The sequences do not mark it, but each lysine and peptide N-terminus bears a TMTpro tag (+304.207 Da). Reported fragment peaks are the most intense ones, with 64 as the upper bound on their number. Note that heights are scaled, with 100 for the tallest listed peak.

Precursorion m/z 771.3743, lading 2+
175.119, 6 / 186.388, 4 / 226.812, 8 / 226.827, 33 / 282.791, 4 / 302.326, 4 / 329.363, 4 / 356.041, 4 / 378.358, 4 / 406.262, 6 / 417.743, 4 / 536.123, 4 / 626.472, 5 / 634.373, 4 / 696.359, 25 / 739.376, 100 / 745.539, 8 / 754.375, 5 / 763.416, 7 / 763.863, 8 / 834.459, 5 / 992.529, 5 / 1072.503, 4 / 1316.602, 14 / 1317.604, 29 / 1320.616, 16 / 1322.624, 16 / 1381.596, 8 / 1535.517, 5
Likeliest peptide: TVEEAM(+15.99)EQER, probability 90%
Chemical formula: C56[13C]7H105N15[15N]2O25S | Matched intensity: 37% | Bonds covered: 5 of 9 | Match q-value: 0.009 | Protein match: Valine--tRNA ligase (valS, Q6MQK8) | Residues: 628-637 | Species: Bdellovibrio bacteriovorus | Measured neutral mass: 1540.734 Da
Fragment annotation:
mz,ion
739.376,precursor-CH4SO²⁺
763.416,b4
175.119,y1
406.262,b1
834.459,b5
634.373,b3

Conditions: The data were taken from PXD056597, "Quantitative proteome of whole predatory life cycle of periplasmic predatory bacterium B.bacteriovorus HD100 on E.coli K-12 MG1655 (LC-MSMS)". The sample under study is from Bdellovibrio bacteriovorus HD100. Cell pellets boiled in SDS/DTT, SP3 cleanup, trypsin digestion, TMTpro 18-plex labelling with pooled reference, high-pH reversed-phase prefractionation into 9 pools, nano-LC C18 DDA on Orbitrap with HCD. Conditions of this sample: strain: HD100 and K-12 MG1655; material: cell pellet; genotype: wild type; medium: Ca/HEPES buffer. Proteins were subjected to digestion with trypsin. Measurements were performed with Orbitrap Fusion Lumos as the instrument.